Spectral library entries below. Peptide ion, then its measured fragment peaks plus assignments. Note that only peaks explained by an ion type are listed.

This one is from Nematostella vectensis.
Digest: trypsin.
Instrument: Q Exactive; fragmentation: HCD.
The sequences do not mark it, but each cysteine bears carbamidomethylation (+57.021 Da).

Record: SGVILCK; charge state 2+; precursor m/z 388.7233
60.0454 [26%] <a1>
72.0817 [100%] <immonium V>
84.0815 [15%] <immonium K-NH3>
86.0972 [63%] <immonium L/I>
101.1079 [2%] <immonium K>
117.0666 [15%] <a2>
129.1029 [32%] <y1-H2O>
130.0867 [6%] <y1-NH3>
133.0437 [7%] <immonium C(cam)>
145.0614 [14%] <b2>
147.1135 [14%] <y1>
157.0980 [2%] <int. GV>
185.1649 [9%] <int. VI-CO>
213.1592 [1%] <int. VI>
216.1351 [2%] <a3>
226.1202 [4%] <b3-H2O>
227.1763 [2%] <int. IL>
244.1303 [20%] <b3>
246.1277 [1%] <int. LC-CO>
267.1604 [4%] <y4++>
270.1811 [2%] <int. GVI>
274.1226 [6%] <int. LC>
289.1339 [5%] <y2-H2O>
307.1442 [45%] <y2>
316.6957 [1%] <y5++>
383.2673 [1%] <int. GVIL>
420.2288 [28%] <y3>
533.3130 [40%] <y4>
632.3799 [7%] <y5>
689.4016 [7%] <y6>
ID confidence: 0.99

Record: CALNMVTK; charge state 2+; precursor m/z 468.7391
72.0816 [48%] <immonium V>
74.0610 [15%] <immonium T>
84.0816 [36%] <immonium K-NH3>
86.0972 [100%] <immonium L/I>
87.0561 [9%] <immonium N>
104.0535 [18%] <immonium M>
129.1028 [58%] <y1-H2O>
130.0869 [14%] <y1-NH3>
133.0436 [28%] <a1>
147.1132 [26%] <y1>
173.1291 [7%] <int. VT-CO>
183.1135 [4%] <int. VT-H2O>
200.1398 [4%] <int. LN-CO>
201.1244 [5%] <int. VT>
204.0808 [48%] <a2>
228.1350 [9%] <int. LN>
230.1510 [7%] <y2-H2O>
232.0758 [24%] <b2>
246.0910 [4%] <int. NM>
248.1615 [22%] <y2>
345.1596 [10%] <b3>
347.2303 [7%] <y3>
359.1757 [7%] <int. LNM>
459.7308 [10%] <p-H2O++>
478.2740 [6%] <y4>
592.3120 [18%] <y5>
705.3983 [28%] <y6>
776.4356 [8%] <y7>
ID confidence: 0.99